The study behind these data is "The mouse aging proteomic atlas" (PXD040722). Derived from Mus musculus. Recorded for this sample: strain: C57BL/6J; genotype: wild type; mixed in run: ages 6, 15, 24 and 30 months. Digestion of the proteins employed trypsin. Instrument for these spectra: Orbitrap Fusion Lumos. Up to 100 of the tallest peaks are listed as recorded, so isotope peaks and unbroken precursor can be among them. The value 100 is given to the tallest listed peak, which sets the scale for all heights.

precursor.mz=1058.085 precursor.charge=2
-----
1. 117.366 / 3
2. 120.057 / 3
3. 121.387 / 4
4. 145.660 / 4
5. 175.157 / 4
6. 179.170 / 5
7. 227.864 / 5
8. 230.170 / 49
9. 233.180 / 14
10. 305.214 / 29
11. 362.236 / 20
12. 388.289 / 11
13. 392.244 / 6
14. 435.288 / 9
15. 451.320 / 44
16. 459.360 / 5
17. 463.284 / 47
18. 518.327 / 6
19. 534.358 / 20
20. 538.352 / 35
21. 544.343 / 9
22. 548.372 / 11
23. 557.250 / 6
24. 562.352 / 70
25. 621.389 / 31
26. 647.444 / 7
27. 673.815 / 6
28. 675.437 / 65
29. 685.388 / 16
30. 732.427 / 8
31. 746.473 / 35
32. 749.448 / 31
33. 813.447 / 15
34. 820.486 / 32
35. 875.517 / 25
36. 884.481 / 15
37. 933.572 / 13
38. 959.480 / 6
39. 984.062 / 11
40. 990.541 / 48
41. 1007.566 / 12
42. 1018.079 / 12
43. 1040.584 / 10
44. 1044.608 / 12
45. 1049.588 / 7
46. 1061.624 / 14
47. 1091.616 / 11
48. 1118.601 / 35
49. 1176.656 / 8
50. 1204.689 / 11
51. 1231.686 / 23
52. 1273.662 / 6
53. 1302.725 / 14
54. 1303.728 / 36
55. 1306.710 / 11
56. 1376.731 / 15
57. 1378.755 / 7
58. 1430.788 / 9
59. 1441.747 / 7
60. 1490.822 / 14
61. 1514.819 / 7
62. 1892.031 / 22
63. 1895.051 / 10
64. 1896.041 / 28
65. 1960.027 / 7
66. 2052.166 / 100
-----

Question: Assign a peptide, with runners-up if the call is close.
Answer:
* [+304.2071]-GTVLAEDQLAQM[+15.9949]SK[+304.2071] [0.99]

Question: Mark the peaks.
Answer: tag ion 305.214, b1 362.236, a2 435.288, y1 451.320, b2 463.284, a3 534.358, y2 538.352, b3-H2O 544.343, b3 562.352, y3-CH4SO 621.389, a4 647.444, b4 675.437, y3 685.388, b5 746.473, y4-CH4SO 749.448, y4 813.447, y5-CH4SO 820.486, b6 875.517, y5 884.481, y6-CH4SO 933.572, b7 990.541, y7-CH4SO 1061.624, b8 1118.601, y8-CH4SO 1176.656, b9 1231.686, b10 1302.725, y10-CH4SO 1376.731, b11 1430.788

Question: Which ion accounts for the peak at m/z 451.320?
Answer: m/z 451.320 represents y1, namely the last residue (K), charge 1+.